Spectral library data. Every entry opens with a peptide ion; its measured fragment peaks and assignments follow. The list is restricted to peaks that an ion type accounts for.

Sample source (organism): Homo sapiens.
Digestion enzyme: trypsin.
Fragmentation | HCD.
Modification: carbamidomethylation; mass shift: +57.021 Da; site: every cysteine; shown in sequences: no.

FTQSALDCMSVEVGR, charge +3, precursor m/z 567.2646
101.072   12% = immonium Q
104.053   37% = immonium M
120.081   31% = immonium F
133.043   18% = immonium C(cam)
158.093   6% = y1-NH3
159.113   15% = internal SV-CO
175.119   17% = y1
187.108   6% = internal SV
201.124   7% = internal LD-CO
215.114   7% = y2-NH3
221.129   9% = a2
229.118   11% = internal LD
231.113   6% = b2-H2O
232.141   14% = y2
249.124   7% = b2
276.065   8% = internal DC
331.209   32% = y3
359.172   6% = b3-H2O
442.241   8% = y4-H2O
460.252   66% = y4
464.213   6% = b4
517.241   10% = b5-H2O
535.253   10% = b5
559.321   45% = y5
628.342   6% = y6-H2O
630.324   7% = b6-H2O
646.353   100% = y6
648.337   11% = b6
763.365   6% = b7
777.392   25% = y7
937.422   7% = y8
1052.452   6% = y9
Probability: 0.99